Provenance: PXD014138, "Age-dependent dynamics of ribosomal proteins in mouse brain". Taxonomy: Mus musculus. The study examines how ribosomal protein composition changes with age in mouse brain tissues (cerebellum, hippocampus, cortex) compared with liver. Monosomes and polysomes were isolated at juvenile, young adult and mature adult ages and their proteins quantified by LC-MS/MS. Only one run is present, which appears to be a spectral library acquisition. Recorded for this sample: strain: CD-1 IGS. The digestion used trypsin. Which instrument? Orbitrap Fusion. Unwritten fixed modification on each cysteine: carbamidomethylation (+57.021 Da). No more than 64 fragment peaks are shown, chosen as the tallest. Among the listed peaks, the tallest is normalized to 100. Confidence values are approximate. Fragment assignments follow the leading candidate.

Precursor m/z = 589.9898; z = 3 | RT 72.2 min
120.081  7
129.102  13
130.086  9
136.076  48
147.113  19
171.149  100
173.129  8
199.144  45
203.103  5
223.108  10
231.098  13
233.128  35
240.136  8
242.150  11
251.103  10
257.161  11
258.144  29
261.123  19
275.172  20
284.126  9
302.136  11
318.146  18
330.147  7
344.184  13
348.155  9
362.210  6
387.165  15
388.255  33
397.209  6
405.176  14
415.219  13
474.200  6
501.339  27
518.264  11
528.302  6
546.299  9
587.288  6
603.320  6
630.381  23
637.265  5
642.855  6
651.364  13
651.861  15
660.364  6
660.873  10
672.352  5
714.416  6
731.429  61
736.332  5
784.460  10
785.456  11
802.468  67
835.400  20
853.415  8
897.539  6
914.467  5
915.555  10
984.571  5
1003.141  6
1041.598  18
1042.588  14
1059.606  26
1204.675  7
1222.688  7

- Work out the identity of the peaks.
  a2+: 171.149
y7+: 802.468
y6+: 731.429
Imm-Y: 136.076
b2+: 199.144
int(PY-CO): 233.128
y3+: 388.255
y2-NH3+: 258.144
y4+: 501.339
y10+: 1059.606
y5+: 630.381
b8-H2O+: 835.400
y2+: 275.172
y1+: 147.113
int(PY): 261.123
int(PYG): 318.146
y10-H2O+: 1041.598
y12-NH3++: 651.861
int(SPYG): 405.176
y10-NH3+: 1042.588
y1-H2O+: 129.102
y12-H2O++: 651.364
int(LATE): 415.219
int(TEI): 344.184
int(TE): 231.098
int(PYGSL): 518.264
int(LQ): 242.150
y2-H2O+: 257.161
int(ATE): 302.136
y8+: 915.555
y7-H2O+: 784.460
int(YS): 251.103
int(YS-CO): 223.108
b5+: 546.299
y1-NH3+: 130.086
int(YSP): 348.155
int(ATE-H2O): 284.126
b8+: 853.415
int(YSP-H2O): 330.147
y11-H2O+: 1204.675
y12++: 660.364
y11-NH3++: 603.320
y8-H2O+: 897.539
b3+: 362.210
y9-H2O+: 984.571
int(TE-CO): 203.103

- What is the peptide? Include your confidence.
  * VVYSPYGSLATEILQK (99%)

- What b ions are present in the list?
  b2, b3, b5 and b8.

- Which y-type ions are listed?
  y1, y2, y3, y4, y5, y6, y7, y8, y10 and y12.